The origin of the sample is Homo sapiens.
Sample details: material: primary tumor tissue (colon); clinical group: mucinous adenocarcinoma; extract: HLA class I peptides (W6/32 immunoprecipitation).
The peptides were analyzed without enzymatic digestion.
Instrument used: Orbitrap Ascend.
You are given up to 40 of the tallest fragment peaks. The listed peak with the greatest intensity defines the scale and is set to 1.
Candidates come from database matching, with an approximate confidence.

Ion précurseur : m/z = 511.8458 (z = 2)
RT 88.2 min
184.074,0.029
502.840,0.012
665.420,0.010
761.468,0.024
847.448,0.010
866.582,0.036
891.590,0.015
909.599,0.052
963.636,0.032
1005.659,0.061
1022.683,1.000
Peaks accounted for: [(866.58, "y8"), (665.42, "b6"), (891.59, "b8"), (761.47, "b7-NH3"), (502.84, "precursor-H2O^2+"), (1022.68, "precursor")]
Candidate sequences:
#1 RPAALRLLL	probable, 90%
Modified residues: none | Chemical formula: C47H87N15O10 | Calculated mass: 1021.6760 Da | Error: +1.0 ppm | Bonds covered: 3 of 8 | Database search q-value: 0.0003 | Protein match: Receptor activity-modifying protein 2 (RAMP2, O60895) | Protein positions: 21-29 | Species: Homo sapiens | Residues the ladder does not order: P2-R6